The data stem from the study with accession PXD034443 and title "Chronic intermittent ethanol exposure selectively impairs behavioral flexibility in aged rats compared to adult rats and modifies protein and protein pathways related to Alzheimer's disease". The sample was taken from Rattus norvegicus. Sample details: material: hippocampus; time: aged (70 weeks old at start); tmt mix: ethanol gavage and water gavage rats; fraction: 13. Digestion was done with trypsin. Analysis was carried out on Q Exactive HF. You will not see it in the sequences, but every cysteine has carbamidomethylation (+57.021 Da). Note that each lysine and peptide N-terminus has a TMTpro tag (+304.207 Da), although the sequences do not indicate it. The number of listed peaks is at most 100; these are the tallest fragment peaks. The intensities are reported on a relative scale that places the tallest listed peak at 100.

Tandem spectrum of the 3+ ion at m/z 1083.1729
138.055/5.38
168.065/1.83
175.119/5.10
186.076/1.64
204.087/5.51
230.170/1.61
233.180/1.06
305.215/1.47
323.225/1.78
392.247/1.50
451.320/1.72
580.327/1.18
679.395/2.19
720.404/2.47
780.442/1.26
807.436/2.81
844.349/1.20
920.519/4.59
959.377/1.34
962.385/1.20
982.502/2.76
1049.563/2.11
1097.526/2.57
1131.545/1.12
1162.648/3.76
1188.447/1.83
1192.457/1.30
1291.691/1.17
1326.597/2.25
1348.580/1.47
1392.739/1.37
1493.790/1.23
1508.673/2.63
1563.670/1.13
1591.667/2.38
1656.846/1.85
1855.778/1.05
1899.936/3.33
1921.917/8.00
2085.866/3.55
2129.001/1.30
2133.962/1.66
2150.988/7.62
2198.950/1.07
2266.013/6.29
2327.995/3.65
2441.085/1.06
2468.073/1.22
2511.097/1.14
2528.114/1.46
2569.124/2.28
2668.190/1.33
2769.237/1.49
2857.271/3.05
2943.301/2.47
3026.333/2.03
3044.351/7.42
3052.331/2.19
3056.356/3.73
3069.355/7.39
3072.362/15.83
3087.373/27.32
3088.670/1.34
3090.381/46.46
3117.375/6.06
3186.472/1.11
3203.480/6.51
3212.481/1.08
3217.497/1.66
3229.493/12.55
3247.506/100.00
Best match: SSTVTSDDNDNEYTTELELSPFSTIR + a sodium ion in place of a proton (+21.982 Da) (site open)
Confidence: 0.90
Close rivals: none close
Protein's organism: Rattus norvegicus
Explained peaks:
3247.506,parent+
2150.988,y18+
2266.013,y19+
175.119,y1+
920.519,y8+
1162.648,y10+
3056.356,b25-NH3+
2327.995,b18+
2085.866,b16+
1899.936,y16+
807.436,y7+
982.502,b7+
1097.526,b8+
720.404,y6+
2943.301,b24-NH3+
1591.667,b12+
2569.124,y22+
679.395,b4+
1049.563,y9+
1656.846,y14+
2133.962,y18-NH3+
392.247,b1+
2769.237,y24+
305.215,cleaved tag
1348.580,b10+
2528.114,b20+
1392.739,y12+
2668.190,y23+
780.442,b5+
1493.790,y13+
2468.073,y21+
580.327,b3+
1291.691,y11+
2511.097,b20-NH3+
1563.670,a12+
2198.950,b17+
2441.085,b19+
1855.778,b14+